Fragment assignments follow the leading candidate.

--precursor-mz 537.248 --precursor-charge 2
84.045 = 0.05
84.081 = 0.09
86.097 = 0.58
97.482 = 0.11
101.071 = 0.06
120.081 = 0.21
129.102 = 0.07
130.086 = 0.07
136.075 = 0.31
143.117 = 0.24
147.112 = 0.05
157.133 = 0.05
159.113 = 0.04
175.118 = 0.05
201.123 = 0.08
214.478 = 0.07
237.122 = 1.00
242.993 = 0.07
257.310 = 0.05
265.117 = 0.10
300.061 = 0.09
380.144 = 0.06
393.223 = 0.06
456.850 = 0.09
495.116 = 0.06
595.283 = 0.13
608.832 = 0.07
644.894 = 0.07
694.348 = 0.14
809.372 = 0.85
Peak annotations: 175.118: y1 | 393.223: y3 | 595.283: y5 | 694.348: y6 | 809.372: y7 | 265.117: b2 | 380.144: b3 | 237.122: a2 | 120.081: imm. F | 136.075: imm. Y
Candidate sequences:
1. TYDVSDAFR - very strong
Modifications: none
Formula: C47H68N12O17
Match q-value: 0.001
Neutral mass: 1072.481 Da

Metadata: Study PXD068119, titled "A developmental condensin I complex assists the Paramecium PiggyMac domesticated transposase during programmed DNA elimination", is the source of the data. Source species: Paramecium tetraurelia. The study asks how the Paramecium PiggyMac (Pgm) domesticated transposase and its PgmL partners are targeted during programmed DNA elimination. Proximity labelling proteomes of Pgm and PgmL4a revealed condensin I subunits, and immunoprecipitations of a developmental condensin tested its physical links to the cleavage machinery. The peptides come from proteins digested with trypsin. The instrument used was timsTOF Pro 2.